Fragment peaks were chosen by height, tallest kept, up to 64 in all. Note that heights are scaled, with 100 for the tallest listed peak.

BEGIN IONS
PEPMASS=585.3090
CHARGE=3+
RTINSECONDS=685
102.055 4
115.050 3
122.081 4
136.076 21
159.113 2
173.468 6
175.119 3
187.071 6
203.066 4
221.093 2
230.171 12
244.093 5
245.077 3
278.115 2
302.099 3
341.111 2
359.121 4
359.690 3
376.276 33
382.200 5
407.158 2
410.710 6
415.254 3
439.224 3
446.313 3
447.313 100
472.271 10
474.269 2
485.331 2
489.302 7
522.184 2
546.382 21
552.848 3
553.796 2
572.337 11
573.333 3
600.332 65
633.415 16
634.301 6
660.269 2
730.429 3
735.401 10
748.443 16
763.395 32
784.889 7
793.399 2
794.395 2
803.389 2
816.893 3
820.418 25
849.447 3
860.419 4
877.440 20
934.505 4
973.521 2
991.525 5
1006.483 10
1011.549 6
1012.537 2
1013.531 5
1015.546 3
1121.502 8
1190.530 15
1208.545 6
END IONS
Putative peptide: [TMT6plex]-AGGGQYGGEN[Deamidated]SVAK[TMT6plex]
Assignment confidence: secure, 99%
PTMs: a TMT 6/10/11-plex tag on the N-terminus, deamidation on N10 and a TMT 6/10/11-plex tag on K14 | Molecular formula: C69[13C]8H122N18[15N]2O26 | Precursor mass error: +0.2 ppm | Matched intensity: 83%
Annotation: 102.06 (imm(E)); 115.05 (GG internal); 136.08 (imm(Y)); 187.07 (GE internal); 203.07 (N[Deamidated]S internal); 221.09 (YG internal); 230.17 (whole tag); 244.09 (GGE internal); 245.08 (EN[Deamidated] internal); 278.12 (YGG internal); 302.10 (GEN[Deamidated] internal); 359.12 (GGEN[Deamidated] internal); 376.28 (y1); 407.16 (YGGE internal); 415.25 (b3); 447.31 (y2); 472.27 (b4); 546.38 (y3); 572.34 (a5); 600.33 (b5); 633.42 (y4); 730.43 (y5-H2O); 735.40 (a6); 748.44 (y5); 763.40 (b6); 803.39 (b7-NH3); 820.42 (b7); 849.45 (a8); 860.42 (b8-NH3); 877.44 (b8); 934.51 (y7); 973.52 (y8-H2O); 991.53 (y8); 1006.48 (b9); 1121.50 (b10); 1190.53 (b11-H2O); 1208.55 (b11)

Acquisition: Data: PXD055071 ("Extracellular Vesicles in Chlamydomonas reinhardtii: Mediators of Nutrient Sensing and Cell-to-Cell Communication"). The analysed material came from Chlamydomonas reinhardtii. Conditions of this sample: material: extracellular vesicles from culture medium. The proteins underwent trypsin digestion. Acquisition details: instrument Orbitrap Fusion, fragmentation HCD.